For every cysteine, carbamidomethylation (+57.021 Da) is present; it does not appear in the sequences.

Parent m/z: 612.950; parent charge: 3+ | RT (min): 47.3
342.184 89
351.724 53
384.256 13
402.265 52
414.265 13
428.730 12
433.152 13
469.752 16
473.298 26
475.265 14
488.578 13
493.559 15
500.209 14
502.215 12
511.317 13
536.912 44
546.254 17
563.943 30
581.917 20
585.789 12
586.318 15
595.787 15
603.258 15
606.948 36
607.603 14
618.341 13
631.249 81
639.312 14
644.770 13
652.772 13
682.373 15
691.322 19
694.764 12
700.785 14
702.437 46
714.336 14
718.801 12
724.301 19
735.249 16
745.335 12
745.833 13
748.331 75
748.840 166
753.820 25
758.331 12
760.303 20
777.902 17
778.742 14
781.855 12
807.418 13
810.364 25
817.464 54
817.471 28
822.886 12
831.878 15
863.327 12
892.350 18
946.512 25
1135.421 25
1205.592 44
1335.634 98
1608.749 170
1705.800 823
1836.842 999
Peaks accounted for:
| m/z | ion |
|---|---|
| 402.265 | y4+ |
| 473.298 | y5+ +A |
| 702.437 | y7+ +TK |
| 351.724 | y7++ |
| 817.471 | y8+ +D |
| 946.512 | y9+ +E |
| 1335.634 | y12+ +EME |
| 748.331 | y13++ +C |
| 1608.749 | y14+ +L |
| 1705.800 | y15+ +P |
| 342.184 | b3+ +MPL |
| 502.215 | b4+ +C |
| 631.249 | b5+ +E |
| 1135.421 | b9+ |
| 753.820 | b13++ |
| 810.364 | b14++ +L |
| 384.256 | y4-H2O+ |
| 603.258 | a5+ |
| 606.948 | precursor-H2O+++ |
| 1836.842 | precursor+ |
Best candidate: MPLCEMEEDTKAALAK 99%
Modifications: only the fixed ones
Molecular formula: C76H129N19O27S3
Monoisotopic mass: 1835.8467 Da
Intensity explained: 75%
Backbone bonds with an ion: 12 of 15
Residues whose order the peaks leave open: M6-E7, T10-K11, A15-K16

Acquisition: Protease for the digest: trypsin.